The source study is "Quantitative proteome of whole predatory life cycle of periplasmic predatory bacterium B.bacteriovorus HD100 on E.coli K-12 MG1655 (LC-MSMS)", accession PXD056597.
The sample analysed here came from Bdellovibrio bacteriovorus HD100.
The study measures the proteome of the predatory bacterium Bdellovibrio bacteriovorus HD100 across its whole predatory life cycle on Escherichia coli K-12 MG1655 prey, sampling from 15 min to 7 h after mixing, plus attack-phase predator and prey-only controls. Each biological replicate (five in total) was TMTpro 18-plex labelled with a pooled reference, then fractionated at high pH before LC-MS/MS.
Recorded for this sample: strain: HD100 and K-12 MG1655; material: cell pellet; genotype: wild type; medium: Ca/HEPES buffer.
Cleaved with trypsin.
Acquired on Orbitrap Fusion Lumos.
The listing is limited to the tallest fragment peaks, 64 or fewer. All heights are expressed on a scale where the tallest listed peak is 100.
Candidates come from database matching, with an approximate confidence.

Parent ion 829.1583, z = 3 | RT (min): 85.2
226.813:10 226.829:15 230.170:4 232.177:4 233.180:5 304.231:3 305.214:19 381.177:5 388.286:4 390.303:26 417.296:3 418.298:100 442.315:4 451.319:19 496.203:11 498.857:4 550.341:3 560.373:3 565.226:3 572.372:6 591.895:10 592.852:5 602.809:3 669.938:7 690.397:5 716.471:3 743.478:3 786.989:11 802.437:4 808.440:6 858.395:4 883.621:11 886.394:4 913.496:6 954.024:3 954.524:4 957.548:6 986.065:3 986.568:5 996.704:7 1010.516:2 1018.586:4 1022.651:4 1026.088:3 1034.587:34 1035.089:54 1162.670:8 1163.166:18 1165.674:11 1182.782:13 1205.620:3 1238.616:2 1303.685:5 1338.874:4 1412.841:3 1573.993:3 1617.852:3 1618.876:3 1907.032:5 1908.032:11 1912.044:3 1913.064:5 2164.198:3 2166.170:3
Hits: {"[TMTpro]-LPGPEDSFGVWLK[TMTpro]K[TMTpro]": 0.99}
Modifications: a TMTpro tag on the N-terminus, a TMTpro tag on K13 and a TMTpro tag on K14
Precursor error: -1.3 ppm
Share of listed intensity explained: 66%
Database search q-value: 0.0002
Source protein: ABC-type transporter involved in lipoprotein release (lolE, Q6MIL7)
Protein positions: 237-250
Species: Bdellovibrio bacteriovorus
Observed mass: 2484.453 Da
Order taken from the database: P4-D6, G9-V10
Explained peaks: 451.319 y1, 883.621 y2, 442.315 y2(2+), 996.704 y3, 498.857 y3(2+), 1182.782 y4, 591.895 y4(2+), 1338.874 y6, 669.938 y6(2+), 743.478 y7(2+), 786.989 y8(2+), 957.548 y11(2+), 986.065 y12(2+), 1034.587 y13(2+), 418.298 b1, 572.372 b3, 913.496 b6, 1303.685 b10, 390.303 a1, 381.177 int PGPE, 496.203 int PGPED, 305.214 cleaved tag, 986.568 y12(2+) M+1, 1035.089 y13(2+) M+1